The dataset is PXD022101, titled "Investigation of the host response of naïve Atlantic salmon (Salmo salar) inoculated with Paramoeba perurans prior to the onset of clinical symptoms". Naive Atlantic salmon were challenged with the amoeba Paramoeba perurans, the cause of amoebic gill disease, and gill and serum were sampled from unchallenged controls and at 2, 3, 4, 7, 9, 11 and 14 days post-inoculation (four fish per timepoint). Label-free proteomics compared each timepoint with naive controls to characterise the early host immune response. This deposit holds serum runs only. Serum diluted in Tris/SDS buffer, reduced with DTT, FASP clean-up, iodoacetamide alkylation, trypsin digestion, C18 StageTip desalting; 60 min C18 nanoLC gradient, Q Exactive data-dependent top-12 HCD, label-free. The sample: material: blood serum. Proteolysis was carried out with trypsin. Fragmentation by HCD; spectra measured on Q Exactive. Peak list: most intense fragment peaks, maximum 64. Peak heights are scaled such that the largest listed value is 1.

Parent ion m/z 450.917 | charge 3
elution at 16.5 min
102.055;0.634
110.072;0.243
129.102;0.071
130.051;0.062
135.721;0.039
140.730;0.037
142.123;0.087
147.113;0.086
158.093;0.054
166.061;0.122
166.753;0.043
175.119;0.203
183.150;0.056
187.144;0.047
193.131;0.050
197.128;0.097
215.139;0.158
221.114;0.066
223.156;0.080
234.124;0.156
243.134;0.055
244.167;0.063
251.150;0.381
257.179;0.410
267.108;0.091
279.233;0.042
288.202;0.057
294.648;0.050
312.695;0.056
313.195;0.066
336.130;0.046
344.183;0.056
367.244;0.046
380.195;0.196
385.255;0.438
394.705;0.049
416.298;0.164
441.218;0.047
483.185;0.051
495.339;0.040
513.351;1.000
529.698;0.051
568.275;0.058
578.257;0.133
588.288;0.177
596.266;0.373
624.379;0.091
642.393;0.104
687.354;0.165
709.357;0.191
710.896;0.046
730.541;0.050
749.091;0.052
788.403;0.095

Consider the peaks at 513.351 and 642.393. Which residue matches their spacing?
The gap equals 129.042 and corresponds to glutamate (E), which has a residue mass of 129.043.

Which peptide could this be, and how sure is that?
LHESELEPIRK, 99%

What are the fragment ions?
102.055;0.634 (imm. E)
110.072;0.243 (imm. H)
129.102;0.071 (y1-H2O)
130.051;0.062 (unknown)
135.721;0.039 (unknown)
140.730;0.037 (unknown)
142.123;0.087 (unknown)
147.113;0.086 (y1)
158.093;0.054 (unknown)
166.061;0.122 (unknown)
166.753;0.043 (unknown)
175.119;0.203 (unknown)
183.150;0.056 (unknown)
187.144;0.047 (unknown)
193.131;0.050 (unknown)
197.128;0.097 (unknown)
215.139;0.158 (internal-EL-CO)
221.114;0.066 (unknown)
223.156;0.080 (a2)
234.124;0.156 (unknown)
243.134;0.055 (internal-EL)
244.167;0.063 (unknown)
251.150;0.381 (b2)
257.179;0.410 (y4++)
267.108;0.091 (internal-HE)
279.233;0.042 (unknown)
288.202;0.057 (unknown)
294.648;0.050 (unknown)
312.695;0.056 (y5-H2O++)
313.195;0.066 (unknown)
336.130;0.046 (unknown)
344.183;0.056 (unknown)
367.244;0.046 (internal-PIR)
380.195;0.196 (b3)
385.255;0.438 (unknown)
394.705;0.049 (unknown)
416.298;0.164 (y3)
441.218;0.047 (unknown)
483.185;0.051 (internal-HESE)
495.339;0.040 (y4-H2O)
513.351;1.000 (y4)
529.698;0.051 (unknown)
568.275;0.058 (a5)
578.257;0.133 (b5-H2O)
588.288;0.177 (unknown)
596.266;0.373 (b5)
624.379;0.091 (y5-H2O)
642.393;0.104 (y5)
687.354;0.165 (unknown)
709.357;0.191 (b6)
710.896;0.046 (unknown)
730.541;0.050 (unknown)
749.091;0.052 (unknown)
788.403;0.095 (unknown)

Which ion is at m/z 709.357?
m/z 709.357 is labelled b6, which refers to the first 6 residues (LHESEL), charge 1+.

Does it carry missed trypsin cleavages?
Cleavage did not occur after R10; the total is 1.

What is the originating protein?
Saxitoxin and tetrodotoxin-binding protein 1 (LOC106611802, A0A1S3SU51), residues 166 to 176.

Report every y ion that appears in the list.
y1, y3, y4 and y5.